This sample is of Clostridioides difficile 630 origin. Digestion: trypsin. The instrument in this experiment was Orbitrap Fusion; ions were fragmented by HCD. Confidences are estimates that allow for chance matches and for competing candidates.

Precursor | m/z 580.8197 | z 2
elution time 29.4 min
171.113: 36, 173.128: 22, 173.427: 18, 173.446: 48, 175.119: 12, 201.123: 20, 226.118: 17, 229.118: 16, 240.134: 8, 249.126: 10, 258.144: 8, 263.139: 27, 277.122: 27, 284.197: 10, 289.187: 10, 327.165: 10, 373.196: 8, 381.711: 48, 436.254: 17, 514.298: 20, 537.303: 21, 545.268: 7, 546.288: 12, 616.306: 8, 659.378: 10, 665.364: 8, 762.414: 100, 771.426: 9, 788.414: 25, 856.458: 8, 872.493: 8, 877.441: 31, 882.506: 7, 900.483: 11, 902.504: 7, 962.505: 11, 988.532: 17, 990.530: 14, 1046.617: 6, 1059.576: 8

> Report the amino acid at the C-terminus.
Lysine, symbol K.

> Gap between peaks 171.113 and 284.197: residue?
The two peaks differ by 113.084; this matches leucine or isoleucine (L/I), residue mass 113.084.

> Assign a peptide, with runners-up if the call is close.
GLIDPQTFAAK - confident, 99%

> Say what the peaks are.
  171.11 b2
  201.12 y2-NH3
  226.12 internal PQ
  229.12 internal ID
  284.20 b3
  289.19 y3
  327.17 internal PQT
  373.20 y7-NH3(2+)
  381.71 y7(2+)
  436.25 y4
  537.30 y5
  545.27 internal PQTFA
  616.31 internal PQTFAA
  665.36 y6
  762.41 y7
  877.44 y8
  990.53 y9